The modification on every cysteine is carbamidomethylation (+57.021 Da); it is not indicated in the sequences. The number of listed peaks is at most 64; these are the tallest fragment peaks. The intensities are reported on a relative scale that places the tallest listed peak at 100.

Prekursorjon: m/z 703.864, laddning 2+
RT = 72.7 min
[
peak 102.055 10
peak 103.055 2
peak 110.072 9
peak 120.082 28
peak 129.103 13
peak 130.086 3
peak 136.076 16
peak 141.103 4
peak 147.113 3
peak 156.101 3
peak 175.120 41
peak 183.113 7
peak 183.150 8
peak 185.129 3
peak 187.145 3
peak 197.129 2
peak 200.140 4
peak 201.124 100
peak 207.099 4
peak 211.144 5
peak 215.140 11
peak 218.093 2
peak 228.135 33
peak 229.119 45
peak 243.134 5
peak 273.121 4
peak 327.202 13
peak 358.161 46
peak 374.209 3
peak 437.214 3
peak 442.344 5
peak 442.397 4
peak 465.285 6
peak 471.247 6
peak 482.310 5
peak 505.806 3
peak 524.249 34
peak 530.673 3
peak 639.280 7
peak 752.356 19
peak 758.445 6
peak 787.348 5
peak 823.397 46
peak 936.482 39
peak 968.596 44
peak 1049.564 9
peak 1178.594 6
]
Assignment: DIEIIALDSFDR
Estimated confidence: 99%
Modified residues: none
Theoretical neutral mass: 1405.7089 Da
Intensity explained: 68%
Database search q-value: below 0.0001
From protein: L-ascorbate 6-phosphate lactonase (ulaG, A0A0B7GSZ2)
Neutral mass: 1405.713 Da
Fragment matches: a_2 = 201.124, y_7 = 823.397, b_3 = 358.161, b_2 = 229.119, y_1 = 175.120, y_8 = 936.482, y_4 = 524.249, imm(F) = 120.082, y_6 = 752.356, internal-IE-CO = 215.140, imm(E) = 102.055, y_9 = 1049.564, y_5 = 639.280, b_4 = 471.247, y_10 = 1178.594, internal-IE = 243.134, y_2-NH3 = 273.121, y_3 = 437.214, internal-IA = 185.129

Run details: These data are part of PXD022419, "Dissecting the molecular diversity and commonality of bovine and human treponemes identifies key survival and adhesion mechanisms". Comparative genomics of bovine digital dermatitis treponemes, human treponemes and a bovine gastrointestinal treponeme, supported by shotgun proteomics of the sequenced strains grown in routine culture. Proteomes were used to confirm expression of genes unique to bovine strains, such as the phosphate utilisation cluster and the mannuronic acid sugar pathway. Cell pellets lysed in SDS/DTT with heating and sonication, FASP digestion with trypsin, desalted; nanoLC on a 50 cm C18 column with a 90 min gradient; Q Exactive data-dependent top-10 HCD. Conditions of this sample: material: cell pellet. Digestion enzyme: trypsin. Instrument: Q Exactive.